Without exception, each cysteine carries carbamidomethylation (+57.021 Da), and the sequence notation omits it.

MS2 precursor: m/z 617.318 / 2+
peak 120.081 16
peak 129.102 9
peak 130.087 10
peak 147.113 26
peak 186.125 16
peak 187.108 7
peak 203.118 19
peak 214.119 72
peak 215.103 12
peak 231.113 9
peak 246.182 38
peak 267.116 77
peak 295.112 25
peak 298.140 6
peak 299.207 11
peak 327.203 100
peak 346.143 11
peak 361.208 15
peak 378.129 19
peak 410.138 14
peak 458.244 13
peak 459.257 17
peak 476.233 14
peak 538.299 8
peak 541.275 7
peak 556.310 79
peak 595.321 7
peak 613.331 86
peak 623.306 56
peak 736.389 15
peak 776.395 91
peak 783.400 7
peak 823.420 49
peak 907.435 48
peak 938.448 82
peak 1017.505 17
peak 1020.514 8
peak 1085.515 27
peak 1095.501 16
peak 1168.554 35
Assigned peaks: y1 = 147.113 | y5 = 459.257 | y6 = 556.310 | y7 = 613.331 | y8 = 776.395 | y9 = 907.435 | y10 = 1020.514 | b2 = 214.119 | b3 = 327.203 | b4 = 458.244 | y1-H2O = 129.102 | y1-NH3 = 130.087 | y2-NH3 = 187.108 | y6-H2O = 538.299 | y7-H2O = 595.321 | a2 = 186.125 | a3 = 299.207 | internal MY-CO = 267.116 | internal MY = 295.112
Interpretation: [Carbamyl]-GILMYGPPGTGK
Chance of being right: 90%
Modifications: carbamylation on the N-terminus | Calculated mass: 1232.6223 Da | Observed mass: 1232.621 Da | Residues whose order the peaks leave open: G1-I2, P8-G11

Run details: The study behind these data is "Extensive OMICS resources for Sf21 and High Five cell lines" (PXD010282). The study's record names Spodoptera frugiperda and Trichoplusia ni. The sample: strain: High Five; material: cells; extract: tryptic peptides, high pH reversed-phase prefractionated; method: MaxQuant Andromeda peak list, HCD FTMS. Cleaved with trypsin. Fragment peaks have been charge-reduced to 1+ wherever their charge could be determined.